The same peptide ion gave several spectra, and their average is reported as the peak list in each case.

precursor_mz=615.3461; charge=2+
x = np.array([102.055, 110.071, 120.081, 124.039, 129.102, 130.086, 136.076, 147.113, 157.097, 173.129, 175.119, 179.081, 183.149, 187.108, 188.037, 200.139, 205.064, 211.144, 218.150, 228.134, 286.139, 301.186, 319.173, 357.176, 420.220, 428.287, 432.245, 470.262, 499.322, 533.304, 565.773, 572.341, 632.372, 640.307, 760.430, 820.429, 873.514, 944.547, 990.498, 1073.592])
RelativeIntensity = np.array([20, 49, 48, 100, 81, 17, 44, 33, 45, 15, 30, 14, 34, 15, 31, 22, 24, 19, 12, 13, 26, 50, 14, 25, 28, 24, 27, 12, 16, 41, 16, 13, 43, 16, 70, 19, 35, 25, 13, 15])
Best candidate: GVEALQVITGSR
Confidence: 0.99
Formula: C52H92N16O18
Theoretical neutral mass: 1228.6776 Da
Intensity explained: 46%
Backbone bonds with an ion: 9 of 11
Source protein: GTPase HflX (hflX, P25519)
Protein positions: 38-49
Taxon: Escherichia coli
Fragment matches:
ion	m/z
Imm-E	102.055
a2	129.102
b2	157.097
y1	175.119
internal QV-CO	200.139
internal QV	228.134
b3	286.139
y3	319.173
b4	357.176
y4	420.220
b5	470.262
y5	533.304
y6	632.372
y7	760.430
y8	873.514
y9	944.547
y10	1073.592

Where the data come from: The sample was sourced from Escherichia coli. Note that fragmentation was by HCD.